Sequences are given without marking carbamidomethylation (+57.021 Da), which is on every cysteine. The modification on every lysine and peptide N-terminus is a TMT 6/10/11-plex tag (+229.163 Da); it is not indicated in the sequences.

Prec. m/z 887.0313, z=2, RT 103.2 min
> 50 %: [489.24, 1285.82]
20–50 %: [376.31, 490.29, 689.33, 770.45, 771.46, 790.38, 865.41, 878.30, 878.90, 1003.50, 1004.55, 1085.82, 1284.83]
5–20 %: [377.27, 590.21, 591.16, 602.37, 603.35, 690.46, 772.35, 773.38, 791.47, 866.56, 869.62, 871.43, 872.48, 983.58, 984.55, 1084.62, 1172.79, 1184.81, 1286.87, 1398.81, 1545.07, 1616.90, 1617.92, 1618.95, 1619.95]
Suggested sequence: SGDTVTVNPALLK - secure, 99%
Chemical formula: C73[13C]8H139N17[15N]2O24 | Explained intensity: 51% | Bonds covered: 7 of 12 | Taxon: Paratrimastix pyriformis | Precursor neutral mass: 1772.048 Da
Identified fragments: y1 at 376.31 | y3 at 602.37 | y5 at 770.45 | y7 at 983.58 | y8 at 1084.62 | y10 at 1284.83 | b4 at 590.21 | b5 at 689.33 | b6 at 790.38 | b8 at 1003.50 | b7-H2O at 871.43 | b3 or y2 at 489.24 | parent-H2O++ at 878.30 | y1 13C at 377.27 | y5 13C at 771.46 | b6 13C at 791.47

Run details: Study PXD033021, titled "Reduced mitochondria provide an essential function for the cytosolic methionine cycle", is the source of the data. The sample was prepared from Paratrimastix pyriformis. Protein digestion was performed with trypsin. Fragmentation was carried out by CID, with Orbitrap Fusion as the instrument. MS2 resolution: low (0.5 m/z tolerance).